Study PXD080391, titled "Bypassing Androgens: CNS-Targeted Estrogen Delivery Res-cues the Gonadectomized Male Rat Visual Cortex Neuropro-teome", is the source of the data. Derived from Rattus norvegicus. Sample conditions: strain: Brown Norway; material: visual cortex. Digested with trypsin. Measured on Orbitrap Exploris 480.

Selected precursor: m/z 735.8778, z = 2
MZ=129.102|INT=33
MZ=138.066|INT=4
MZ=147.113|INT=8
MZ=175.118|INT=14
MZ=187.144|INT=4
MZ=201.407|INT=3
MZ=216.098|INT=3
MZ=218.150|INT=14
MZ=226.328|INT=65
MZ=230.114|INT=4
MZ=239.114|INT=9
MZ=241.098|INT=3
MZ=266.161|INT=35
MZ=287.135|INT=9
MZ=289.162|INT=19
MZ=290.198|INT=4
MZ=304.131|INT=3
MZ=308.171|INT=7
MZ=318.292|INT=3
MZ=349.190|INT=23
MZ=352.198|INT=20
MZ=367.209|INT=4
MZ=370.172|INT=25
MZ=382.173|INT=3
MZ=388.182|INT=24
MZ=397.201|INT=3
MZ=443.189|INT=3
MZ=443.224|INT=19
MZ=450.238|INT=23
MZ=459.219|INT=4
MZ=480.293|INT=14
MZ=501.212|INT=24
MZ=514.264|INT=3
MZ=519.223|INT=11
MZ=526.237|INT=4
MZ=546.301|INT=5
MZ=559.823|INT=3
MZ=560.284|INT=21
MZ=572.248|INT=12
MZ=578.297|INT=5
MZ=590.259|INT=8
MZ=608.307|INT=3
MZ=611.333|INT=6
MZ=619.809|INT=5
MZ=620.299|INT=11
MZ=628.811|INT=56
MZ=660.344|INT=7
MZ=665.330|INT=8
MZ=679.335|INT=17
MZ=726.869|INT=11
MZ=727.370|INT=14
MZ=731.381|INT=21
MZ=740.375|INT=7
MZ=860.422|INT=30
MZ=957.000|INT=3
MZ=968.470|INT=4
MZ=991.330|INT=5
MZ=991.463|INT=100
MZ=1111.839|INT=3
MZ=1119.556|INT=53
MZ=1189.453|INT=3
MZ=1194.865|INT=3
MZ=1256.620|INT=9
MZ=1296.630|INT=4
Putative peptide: LTHKMEANKENR
Probability correct: 0.99
Other contenders: none
Formula: C60H103N21O20S
Intensity explained: 58%
Cleavages seen: 10 of 11
Observed mass: 1469.741 Da
What each peak is: 175.118 is y1+, 289.162 is y2+, 546.301 is y4+, 660.344 is y5+, 731.381 is y6+, 860.422 is y7+, 991.463 is y8+, 1119.556 is y9+, 560.284 is y9++, 1256.620 is y10+, 628.811 is y10++, 679.335 is y11++, 352.198 is b3+, 480.293 is b4+, 611.333 is b5+, 740.375 is b6+, 1296.630 is b11+, 619.809 is y10-H2O++, 620.299 is y10-NH3++, 397.201 is b7-H2O++, 187.144 is a2+, 726.869 is p-H2O++, 727.370 is p-NH3++, 239.114 is internal-TH, 266.161 is internal-HK, 367.209 is internal-THK, 443.224 is internal-EANK